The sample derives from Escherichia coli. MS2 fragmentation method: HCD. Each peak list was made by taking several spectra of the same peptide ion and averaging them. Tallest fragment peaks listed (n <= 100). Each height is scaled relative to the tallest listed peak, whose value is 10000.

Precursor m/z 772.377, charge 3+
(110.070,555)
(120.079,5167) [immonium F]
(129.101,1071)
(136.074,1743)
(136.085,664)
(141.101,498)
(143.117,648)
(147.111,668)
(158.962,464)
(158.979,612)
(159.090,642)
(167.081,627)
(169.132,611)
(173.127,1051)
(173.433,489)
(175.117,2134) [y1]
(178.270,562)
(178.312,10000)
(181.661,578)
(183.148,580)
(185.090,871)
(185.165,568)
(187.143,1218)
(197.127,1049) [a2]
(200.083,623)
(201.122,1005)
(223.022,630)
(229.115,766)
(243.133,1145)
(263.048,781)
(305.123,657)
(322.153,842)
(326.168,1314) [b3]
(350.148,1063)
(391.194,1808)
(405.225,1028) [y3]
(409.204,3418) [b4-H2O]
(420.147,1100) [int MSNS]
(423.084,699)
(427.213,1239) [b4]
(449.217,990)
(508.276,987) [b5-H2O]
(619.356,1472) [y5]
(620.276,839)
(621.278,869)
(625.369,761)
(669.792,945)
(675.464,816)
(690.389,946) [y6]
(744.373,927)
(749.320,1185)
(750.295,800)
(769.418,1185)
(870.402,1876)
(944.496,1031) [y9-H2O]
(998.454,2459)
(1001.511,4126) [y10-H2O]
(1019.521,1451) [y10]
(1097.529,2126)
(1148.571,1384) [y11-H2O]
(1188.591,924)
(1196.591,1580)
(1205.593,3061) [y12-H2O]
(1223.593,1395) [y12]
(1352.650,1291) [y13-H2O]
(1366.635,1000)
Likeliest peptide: E[-18.0106]LTTVMSNSFGFGGTNATLVMR - 0.90
PTMs: cyclisation to pyroglutamate on E1
Elemental formula: C100H159N27O32S2
Share of listed intensity explained: 38%
Organism: Escherichia coli
Stretches of unproven order: E1-T3, V5-F10, G11-F12, G13-N16, T18-L19, V20-M21